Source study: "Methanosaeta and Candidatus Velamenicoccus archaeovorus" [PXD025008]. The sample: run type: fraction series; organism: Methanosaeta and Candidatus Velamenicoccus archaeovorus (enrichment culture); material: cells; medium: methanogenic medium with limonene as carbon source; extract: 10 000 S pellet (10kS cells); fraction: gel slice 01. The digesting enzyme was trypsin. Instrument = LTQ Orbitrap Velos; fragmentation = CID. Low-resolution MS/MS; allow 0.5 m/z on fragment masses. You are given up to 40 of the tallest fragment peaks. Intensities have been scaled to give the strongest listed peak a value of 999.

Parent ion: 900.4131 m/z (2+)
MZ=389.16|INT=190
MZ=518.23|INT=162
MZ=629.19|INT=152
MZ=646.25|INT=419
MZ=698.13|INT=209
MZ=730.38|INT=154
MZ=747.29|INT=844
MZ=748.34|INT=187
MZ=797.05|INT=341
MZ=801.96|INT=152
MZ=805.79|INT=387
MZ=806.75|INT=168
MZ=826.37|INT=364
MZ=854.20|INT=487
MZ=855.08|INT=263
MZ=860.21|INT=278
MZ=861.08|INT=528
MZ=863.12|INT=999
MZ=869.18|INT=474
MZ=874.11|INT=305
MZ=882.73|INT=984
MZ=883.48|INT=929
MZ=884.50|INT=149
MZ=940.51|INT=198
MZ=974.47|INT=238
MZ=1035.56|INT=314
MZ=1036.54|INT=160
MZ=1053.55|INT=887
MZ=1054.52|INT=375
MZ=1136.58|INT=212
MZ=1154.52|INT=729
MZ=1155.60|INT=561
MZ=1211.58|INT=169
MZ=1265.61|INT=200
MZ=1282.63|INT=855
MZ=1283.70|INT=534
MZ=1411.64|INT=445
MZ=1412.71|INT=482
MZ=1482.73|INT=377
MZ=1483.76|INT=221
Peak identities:
863.12 → b15++
1053.55 → b8
1282.63 → b11
747.29 → y8
1154.52 → b9
1155.60 → b9 iso1
1283.70 → b11 iso1
1412.71 → b12 iso1
1411.64 → b12
646.25 → y7
1482.73 → b13
1054.52 → b8 iso1
826.37 → b6
860.21 → y9
974.47 → y10
1483.76 → b13 iso1
1136.58 → b9-H2O
1265.61 → b11-NH3
940.51 → b7
389.16 → y4
748.34 → y8 iso1
1211.58 → b10
518.23 → y5
730.38 → y8-NH3
629.19 → y7-NH3
Sequences that fit:
1) EYTRFENLTGAEAQNG (0.99)
PTMs: none; Chemical formula: C76H114N22O29; Monoisotopic mass: 1798.8122 Da; Error: -0.3 ppm; Matched intensity: 64%; Backbone bonds with an ion: 9 of 15; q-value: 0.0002; Measured neutral mass: 1798.812 Da; Residues whose order the peaks leave open: E1-E6, Q14-N15